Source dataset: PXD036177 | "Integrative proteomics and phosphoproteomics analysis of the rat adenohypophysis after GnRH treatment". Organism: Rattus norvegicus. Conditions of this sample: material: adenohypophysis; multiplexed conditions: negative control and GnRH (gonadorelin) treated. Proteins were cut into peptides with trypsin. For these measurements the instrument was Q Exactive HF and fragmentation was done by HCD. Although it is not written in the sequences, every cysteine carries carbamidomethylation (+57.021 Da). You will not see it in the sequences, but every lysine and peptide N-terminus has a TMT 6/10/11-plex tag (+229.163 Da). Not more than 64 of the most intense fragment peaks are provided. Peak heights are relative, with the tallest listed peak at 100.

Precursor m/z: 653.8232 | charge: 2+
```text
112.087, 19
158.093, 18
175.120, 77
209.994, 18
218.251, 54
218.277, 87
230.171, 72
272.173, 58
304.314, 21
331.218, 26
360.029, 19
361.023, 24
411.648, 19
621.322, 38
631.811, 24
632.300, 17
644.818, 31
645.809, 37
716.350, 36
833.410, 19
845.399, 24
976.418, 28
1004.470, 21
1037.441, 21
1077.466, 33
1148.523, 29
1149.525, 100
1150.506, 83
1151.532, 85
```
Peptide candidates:
1. TMENQGNQR, 99%
Modified residues: only the fixed ones
Elemental formula: C48[13C]4H88N17[15N]O19S
Monoisotopic mass: 1305.6298 Da
Error: +1.5 ppm
Backbone bonds with an ion: 6 of 8
Species: Rattus norvegicus
Peak identities:
```text
112.087, 19 <immonium R-17>
158.093, 18 <y1-17>
175.120, 77 <y1>
209.994, 18 <unknown>
218.251, 54 <unknown>
218.277, 87 <unknown>
230.171, 72 <cleaved tag>
272.173, 58 <unknown>
304.314, 21 <unknown>
331.218, 26 <b1>
360.029, 19 <unknown>
361.023, 24 <unknown>
411.648, 19 <unknown>
621.322, 38 <unknown>
631.811, 24 <unknown>
632.300, 17 <unknown>
644.818, 31 <parent-18^2+>
645.809, 37 <unknown>
716.350, 36 <y6>
833.410, 19 <b5>
845.399, 24 <y7>
976.418, 28 <y8>
1004.470, 21 <b7>
1037.441, 21 <unknown>
1077.466, 33 <unknown>
1148.523, 29 <unknown>
1149.525, 100 <unknown>
1150.506, 83 <unknown>
1151.532, 85 <unknown>
```